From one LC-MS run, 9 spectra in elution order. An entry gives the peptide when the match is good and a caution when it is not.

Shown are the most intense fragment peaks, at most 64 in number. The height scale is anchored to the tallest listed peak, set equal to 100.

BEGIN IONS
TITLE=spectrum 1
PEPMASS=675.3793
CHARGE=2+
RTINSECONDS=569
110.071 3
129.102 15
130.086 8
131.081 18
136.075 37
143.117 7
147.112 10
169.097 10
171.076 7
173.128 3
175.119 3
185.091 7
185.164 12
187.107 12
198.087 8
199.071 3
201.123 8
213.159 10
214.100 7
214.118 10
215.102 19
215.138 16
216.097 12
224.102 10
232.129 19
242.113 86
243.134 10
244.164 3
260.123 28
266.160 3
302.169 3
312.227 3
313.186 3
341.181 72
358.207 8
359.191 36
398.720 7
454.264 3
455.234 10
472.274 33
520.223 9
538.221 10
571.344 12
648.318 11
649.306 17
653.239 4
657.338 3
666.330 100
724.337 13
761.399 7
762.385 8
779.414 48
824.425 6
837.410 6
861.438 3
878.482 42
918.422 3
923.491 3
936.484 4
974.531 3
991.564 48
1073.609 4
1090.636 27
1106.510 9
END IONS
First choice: (cam)-TTVLVLPNGNHK
Probability: 70%
Other contenders: none of these (prob. 30%)
Matched peaks:
imm. H 110.071
y1-H2O+ 129.102
y1-NH3+ 130.086
a1+ 131.081
y1+ 147.112
TV-CO internal 173.128
VL-CO internal 185.164
TV internal 201.123
VL internal 213.159
a2+ 232.129
b2-H2O+ 242.113
b2+ 260.123
y2-H2O+ 266.160
VLV internal 312.227
b3-H2O+ 341.181
b3+ 359.191
b4-H2O+ 454.264
y4+ 455.234
b4+ 472.274
PNGNH internal 520.223
b5+ 571.344
y6-NH3+ 649.306
y6+ 666.330
y7-NH3+ 762.385
y7+ 779.414
y8+ 878.482
y9-NH3+ 974.531
y9+ 991.564
y10-NH3+ 1073.609
y10+ 1090.636

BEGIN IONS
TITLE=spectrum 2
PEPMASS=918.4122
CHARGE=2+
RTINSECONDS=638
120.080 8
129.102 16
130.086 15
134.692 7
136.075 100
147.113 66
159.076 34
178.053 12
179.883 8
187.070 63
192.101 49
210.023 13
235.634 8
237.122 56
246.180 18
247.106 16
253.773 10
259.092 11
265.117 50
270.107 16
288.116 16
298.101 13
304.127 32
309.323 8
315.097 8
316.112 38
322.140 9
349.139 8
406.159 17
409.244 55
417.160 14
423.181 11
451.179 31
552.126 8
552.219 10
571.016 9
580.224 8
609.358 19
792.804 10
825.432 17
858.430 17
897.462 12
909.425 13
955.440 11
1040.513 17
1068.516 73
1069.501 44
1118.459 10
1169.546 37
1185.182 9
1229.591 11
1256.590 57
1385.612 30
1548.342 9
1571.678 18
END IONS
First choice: YTGEESTGS(fo)ASESLYVK
Probability: 80%
Other contenders: YTGEEST(fo)GSASESLYVK (prob. 5%); none of these (prob. 15%)
The peaks do not settle the modification site.
Protein's organism: Dictyostelium discoideum
Matched peaks (top candidate):
y1-H2O+ 129.102
y1-NH3+ 130.086
imm. Y 136.075
y1+ 147.113
TG internal 159.076
GE internal 187.070
a2+ 237.122
y2+ 246.180
b2-H2O+ 247.106
EE internal 259.092
b2+ 265.117
TGE-H2O internal 270.107
TGE internal 288.116
GEE-H2O internal 298.101
b3-H2O+ 304.127
GEE internal 316.112
b3+ 322.140
y3+ 409.244
TGEE internal 417.160
b4+ 451.179
b5+ 580.224
y5+ 609.358
y7+ 825.432
y10+ 1068.516
y11+ 1169.546
y12+ 1256.590
y15+ 1571.678

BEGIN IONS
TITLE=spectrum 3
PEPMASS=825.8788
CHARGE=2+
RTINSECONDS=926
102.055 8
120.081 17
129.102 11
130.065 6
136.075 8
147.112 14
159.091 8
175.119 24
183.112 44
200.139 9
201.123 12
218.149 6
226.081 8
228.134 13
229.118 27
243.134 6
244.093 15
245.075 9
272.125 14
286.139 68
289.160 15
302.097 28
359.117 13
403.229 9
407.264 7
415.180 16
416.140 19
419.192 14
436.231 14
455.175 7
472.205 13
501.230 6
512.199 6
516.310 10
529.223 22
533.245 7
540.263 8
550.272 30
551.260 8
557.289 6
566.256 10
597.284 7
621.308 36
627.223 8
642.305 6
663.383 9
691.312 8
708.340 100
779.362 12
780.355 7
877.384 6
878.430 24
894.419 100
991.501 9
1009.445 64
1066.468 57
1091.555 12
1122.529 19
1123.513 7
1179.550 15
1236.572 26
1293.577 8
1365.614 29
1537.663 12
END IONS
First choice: ID(cam)ENLDWSANFNR
Probability: 60%
Other contenders: (cam)-IDENLDWSANFNR (prob. 10%); none of these (prob. 30%)
The peaks do not settle the modification site.
Matched peaks (top candidate):
imm. E 102.055
imm. F 120.081
imm. W 159.091
y1+ 175.119
NL-CO internal 200.139
LD-CO internal 201.123
EN-H2O internal 226.081
NL internal 228.134
LD internal 229.118
EN internal 244.093
b2+ 286.139
y2+ 289.160
D(cam)E internal 302.097
b3+ 415.180
D(cam)EN internal 416.140
y3+ 436.231
ENLD internal 472.205
a4+ 501.230
b4-NH3+ 512.199
b4+ 529.223
y4-NH3+ 533.245
y4+ 550.272
y5+ 621.308
b5+ 642.305
y6-NH3+ 691.312
y6+ 708.340
y7-NH3+ 877.384
y7+ 894.419
y8+ 1009.445
y9+ 1122.529
y10+ 1236.572
y11+ 1365.614
y12+ 1537.663

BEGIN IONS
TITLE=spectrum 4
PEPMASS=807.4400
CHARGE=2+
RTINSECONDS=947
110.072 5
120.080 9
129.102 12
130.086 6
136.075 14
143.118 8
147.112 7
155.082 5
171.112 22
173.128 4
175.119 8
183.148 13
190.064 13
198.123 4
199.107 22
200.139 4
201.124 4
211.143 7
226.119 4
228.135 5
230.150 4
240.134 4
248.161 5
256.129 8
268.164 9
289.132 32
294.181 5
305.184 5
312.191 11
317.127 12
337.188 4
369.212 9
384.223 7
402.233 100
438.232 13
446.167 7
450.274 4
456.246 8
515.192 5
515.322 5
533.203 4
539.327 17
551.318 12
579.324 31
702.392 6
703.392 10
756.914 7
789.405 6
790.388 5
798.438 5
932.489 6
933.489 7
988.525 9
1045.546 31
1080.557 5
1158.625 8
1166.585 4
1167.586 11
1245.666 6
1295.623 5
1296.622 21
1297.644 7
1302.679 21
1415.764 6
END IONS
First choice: TPIGSIGGS(fo)LSTIPGTK
Probability: 80%
Other contenders: TPIGSIGGSLS(fo)TIPGTK (prob. 5%); none of these (prob. 15%)
The peaks do not settle the modification site.
Protein's organism: Dictyostelium discoideum
Matched peaks (top candidate):
y1-H2O+ 129.102
y1-NH3+ 130.086
y1+ 147.112
PG internal 155.082
a2+ 171.112
SI-CO internal 173.128
PI-CO internal 183.148
b2+ 199.107
SI internal 201.124
PI internal 211.143
IGG internal 228.135
y2-H2O+ 230.150
y2+ 248.161
PGT internal 256.129
PIG internal 268.164
b3-H2O+ 294.181
y3+ 305.184
b3+ 312.191
b4+ 369.212
y4-H2O+ 384.223
y4+ 402.233
b5-H2O+ 438.232
b5+ 456.246
y5+ 515.322
b6-H2O+ 551.318
y7+ 703.392
y16++ 756.914
parent-H2O++ 798.438
y10+ 988.525
y11+ 1045.546
y12+ 1158.625
y13+ 1245.666
y14+ 1302.679
y15+ 1415.764

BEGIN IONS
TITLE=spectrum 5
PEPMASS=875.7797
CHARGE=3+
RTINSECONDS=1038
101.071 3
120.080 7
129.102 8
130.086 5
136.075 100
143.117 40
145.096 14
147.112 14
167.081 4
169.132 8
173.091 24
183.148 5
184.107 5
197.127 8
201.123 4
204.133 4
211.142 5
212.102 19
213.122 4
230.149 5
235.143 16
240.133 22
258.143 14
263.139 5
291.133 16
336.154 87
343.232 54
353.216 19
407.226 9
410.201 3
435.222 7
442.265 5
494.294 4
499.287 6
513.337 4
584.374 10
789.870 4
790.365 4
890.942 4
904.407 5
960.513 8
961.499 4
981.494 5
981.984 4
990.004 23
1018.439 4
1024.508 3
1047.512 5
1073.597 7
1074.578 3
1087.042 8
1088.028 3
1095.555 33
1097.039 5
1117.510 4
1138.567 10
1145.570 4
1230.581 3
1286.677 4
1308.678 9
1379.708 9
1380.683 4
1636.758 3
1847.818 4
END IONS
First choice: TAYVPNPTWGNHNVIFNDAGIPVK as its M+1 isotope
Probability: 90%
Theoretical neutral mass: 2623.3183 Da
Bonds covered: 11 of 23
Protein's organism: Dictyostelium discoideum
Matched peaks:
imm. F 120.080
y1-H2O+ 129.102
y1-NH3+ 130.086
imm. Y 136.075
a2+ 145.096
y1+ 147.112
VP-CO internal 169.132
b2+ 173.091
IP-CO internal 183.148
PN-CO internal 184.107
VP internal 197.127
IP internal 211.142
PN internal 212.102
YV-CO internal 235.143
YV internal 263.139
b3+ 336.154
y3+ 343.232
y8++ 407.226
PNPT internal 410.201
b4+ 435.222
y5+ 513.337
y6+ 584.374
y9+ 960.513
y18-NH3++ 981.494
y18++ 990.004
y10+ 1073.597
y20-NH3++ 1087.042
y20++ 1095.555

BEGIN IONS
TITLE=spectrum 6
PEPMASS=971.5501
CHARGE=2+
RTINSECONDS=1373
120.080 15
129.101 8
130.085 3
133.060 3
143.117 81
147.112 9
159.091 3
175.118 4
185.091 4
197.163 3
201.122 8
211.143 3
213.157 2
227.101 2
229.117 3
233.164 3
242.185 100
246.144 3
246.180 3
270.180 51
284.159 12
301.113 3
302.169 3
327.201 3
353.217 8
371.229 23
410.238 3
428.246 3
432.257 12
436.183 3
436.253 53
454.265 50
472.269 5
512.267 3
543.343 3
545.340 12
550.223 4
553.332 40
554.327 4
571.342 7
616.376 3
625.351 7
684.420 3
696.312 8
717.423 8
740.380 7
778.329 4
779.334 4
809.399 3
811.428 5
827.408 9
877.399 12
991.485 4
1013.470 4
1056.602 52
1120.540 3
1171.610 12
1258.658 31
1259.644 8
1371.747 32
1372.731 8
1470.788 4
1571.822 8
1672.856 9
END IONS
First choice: (cam)-LVTTVLSDPELTALWVK
Probability: 75%
Other contenders: none of these (prob. 25%)
Matched peaks:
y1-H2O+ 129.101
y1-NH3+ 130.085
a1+ 143.117
y1+ 147.112
imm. W 159.091
VT internal 201.122
VL internal 213.157
PE internal 227.101
a2+ 242.185
y2+ 246.180
b2+ 270.180
VTT-H2O internal 284.159
VTT internal 302.169
b3-H2O+ 353.217
b3+ 371.229
y3+ 432.257
b4-H2O+ 454.265
b4+ 472.269
PELTA internal 512.267
a5+ 543.343
y4+ 545.340
b5-H2O+ 553.332
b5+ 571.342
y5+ 616.376
PELTAL internal 625.351
b6+ 684.420
y6+ 717.423
y9+ 1056.602
y10+ 1171.610
y11+ 1258.658
y12+ 1371.747
y13+ 1470.788

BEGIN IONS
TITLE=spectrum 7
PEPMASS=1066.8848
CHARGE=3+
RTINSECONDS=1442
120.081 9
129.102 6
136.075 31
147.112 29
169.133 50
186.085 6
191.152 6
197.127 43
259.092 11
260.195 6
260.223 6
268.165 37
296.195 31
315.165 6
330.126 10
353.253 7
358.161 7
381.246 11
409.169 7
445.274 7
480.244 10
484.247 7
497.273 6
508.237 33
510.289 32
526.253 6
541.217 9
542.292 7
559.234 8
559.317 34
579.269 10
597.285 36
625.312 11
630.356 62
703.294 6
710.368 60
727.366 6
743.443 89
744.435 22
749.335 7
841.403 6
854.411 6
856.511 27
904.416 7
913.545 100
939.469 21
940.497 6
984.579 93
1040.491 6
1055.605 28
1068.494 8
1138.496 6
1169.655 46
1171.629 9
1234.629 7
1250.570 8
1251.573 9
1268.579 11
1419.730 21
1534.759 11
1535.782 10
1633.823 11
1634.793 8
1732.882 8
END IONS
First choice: EEAPVAIEDLSNPVVVDSYNAAGIIANNAIK as its M+2 isotope
Probability: 99%
Theoretical neutral mass: 3195.6299 Da
Bonds covered: 21 of 30
Protein's organism: Dictyostelium discoideum
Matched peaks:
y1-H2O+ 129.102
imm. Y 136.075
y1+ 147.112
PV-CO internal 169.133
NA internal 186.085
PV internal 197.127
b2+ 259.092
y2+ 260.195
APV internal 268.165
PVV internal 296.195
LSN internal 315.165
b3+ 330.126
IED internal 358.161
PVAI internal 381.246
b4-H2O+ 409.169
y4+ 445.274
b5-H2O+ 508.237
PVAIE internal 510.289
b5+ 526.253
y5-NH3+ 542.292
y5+ 559.317
b6-H2O+ 579.269
b6+ 597.285
PVAIED internal 625.312
y6+ 630.356
b7+ 710.368
y7+ 743.443
y8+ 856.511
y9+ 913.545
y10+ 984.579
y11+ 1055.605
y12+ 1169.655
b12-H2O+ 1250.570
b12-NH3+ 1251.573
b12+ 1268.579
y14+ 1419.730
y15+ 1534.759
y16+ 1633.823
y17+ 1732.882

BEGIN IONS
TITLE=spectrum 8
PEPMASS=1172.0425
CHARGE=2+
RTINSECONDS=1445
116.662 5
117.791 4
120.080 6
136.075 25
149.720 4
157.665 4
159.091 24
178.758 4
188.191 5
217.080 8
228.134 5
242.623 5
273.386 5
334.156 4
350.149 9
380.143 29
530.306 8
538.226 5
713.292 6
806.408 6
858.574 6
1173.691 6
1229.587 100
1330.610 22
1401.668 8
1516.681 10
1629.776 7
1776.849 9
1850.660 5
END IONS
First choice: SEYWFLDATPYYFENIQR as its M+1 isotope
Probability: 99%
Theoretical neutral mass: 2341.0691 Da
Bonds covered: 9 of 17
Protein's organism: Dictyostelium discoideum
Matched peaks:
imm. F 120.080
imm. Y 136.075
imm. W 159.091
b2+ 217.080
NI internal 228.134
YW internal 350.149
b3+ 380.143
y4+ 530.306
b5+ 713.292
y6+ 806.408
y9+ 1229.587
y11+ 1401.668
y12+ 1516.681
y13+ 1629.776
y14+ 1776.849

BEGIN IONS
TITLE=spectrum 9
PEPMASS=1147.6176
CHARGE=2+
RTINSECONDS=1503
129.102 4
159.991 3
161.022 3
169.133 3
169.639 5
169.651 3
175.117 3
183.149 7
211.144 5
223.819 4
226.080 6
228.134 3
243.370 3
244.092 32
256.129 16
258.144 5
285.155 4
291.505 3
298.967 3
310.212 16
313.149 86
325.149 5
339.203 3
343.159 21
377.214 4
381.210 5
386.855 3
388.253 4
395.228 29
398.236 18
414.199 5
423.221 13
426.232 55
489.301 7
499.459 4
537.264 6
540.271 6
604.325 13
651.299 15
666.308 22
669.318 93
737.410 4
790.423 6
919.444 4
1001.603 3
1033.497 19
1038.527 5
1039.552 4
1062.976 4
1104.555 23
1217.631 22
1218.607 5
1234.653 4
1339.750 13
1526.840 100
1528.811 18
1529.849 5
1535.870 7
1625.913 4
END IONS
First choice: (fo)-INGINEVPLVIANESVDTLQK
Probability: 90%
Theoretical neutral mass: 2293.2165 Da
Error: +1.8 ppm
Bonds covered: 13 of 20
Protein's organism: Dictyostelium discoideum
Matched peaks:
y1-H2O+ 129.102
PL-CO internal 183.149
PL internal 211.144
NE-H2O internal 226.080
a2+ 228.134
NE internal 244.092
b2+ 256.129
y2-NH3+ 258.144
a3+ 285.155
VPL internal 310.212
b3+ 313.149
NEV-H2O internal 325.149
NEV internal 343.159
y3+ 388.253
a4+ 398.236
GINE internal 414.199
b4+ 426.232
y4+ 489.301
b5+ 540.271
y5+ 604.325
b6-H2O+ 651.299
b6+ 669.318
y7+ 790.423
y9+ 1033.497
y10+ 1104.555
y11+ 1217.631
y14+ 1526.840
y15+ 1625.913

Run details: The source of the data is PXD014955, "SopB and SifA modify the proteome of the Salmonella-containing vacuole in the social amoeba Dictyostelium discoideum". Species in the dataset: Dictyostelium discoideum and Salmonella enterica subsp. enterica serovar Typhimurium str. 14028S. Sample conditions: fraction: gel slice 6. Proteins were digested with trypsin. Instrument used: Q Exactive. Fragmentation used: HCD.